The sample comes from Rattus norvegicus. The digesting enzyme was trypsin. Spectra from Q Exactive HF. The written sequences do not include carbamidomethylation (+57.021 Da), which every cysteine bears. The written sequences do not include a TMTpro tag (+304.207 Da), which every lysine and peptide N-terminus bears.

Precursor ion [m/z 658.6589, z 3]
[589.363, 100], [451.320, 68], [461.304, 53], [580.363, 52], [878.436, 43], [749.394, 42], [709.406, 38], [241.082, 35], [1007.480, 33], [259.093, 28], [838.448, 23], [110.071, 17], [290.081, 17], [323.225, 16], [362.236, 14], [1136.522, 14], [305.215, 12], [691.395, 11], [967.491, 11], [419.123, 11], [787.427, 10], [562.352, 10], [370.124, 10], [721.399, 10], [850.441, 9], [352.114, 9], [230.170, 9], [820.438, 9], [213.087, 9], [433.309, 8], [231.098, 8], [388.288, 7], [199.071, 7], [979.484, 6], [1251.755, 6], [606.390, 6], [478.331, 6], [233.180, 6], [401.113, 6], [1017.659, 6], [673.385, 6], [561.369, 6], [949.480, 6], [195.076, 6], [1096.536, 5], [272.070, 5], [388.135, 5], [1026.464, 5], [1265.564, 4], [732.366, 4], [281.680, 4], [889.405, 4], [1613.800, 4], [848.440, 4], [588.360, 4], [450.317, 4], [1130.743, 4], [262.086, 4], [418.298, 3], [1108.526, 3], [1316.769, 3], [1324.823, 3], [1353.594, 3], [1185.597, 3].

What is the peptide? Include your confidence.
GVQCEEEEEEK (firm, 99%)

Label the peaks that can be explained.
EE-CO internal 231.098 | EE-H2O internal 241.082 | EE internal 259.093 | CE-CO internal 262.086 | CE-H2O internal 272.070 | y2-H2O²⁺ 281.680 | CE internal 290.081 | tag ion 305.215 | b1 362.236 | EEE-H2O internal 370.124 | EEE internal 388.135 | CEE-H2O internal 401.113 | CEE internal 419.123 | a2 433.309 | y1 451.320 | b2 461.304 | a3 561.369 | y2-H2O 562.352 | y2 580.363 | b3 589.363 | y3-H2O 691.395 | y3 709.406 | a4 721.399 | b4-NH3 732.366 | b4 749.394 | y4-H2O 820.438 | y4 838.448 | a5 850.441 | b5 878.436 | y5-H2O 949.480 | y5 967.491 | a6 979.484 | b6 1007.480 | y6 1096.536 | a7 1108.526 | b7 1136.522 | b8 1265.564

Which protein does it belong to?
Gephyrin (Gphn, Q03555), residues 222 to 232.

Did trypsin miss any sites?
There are none.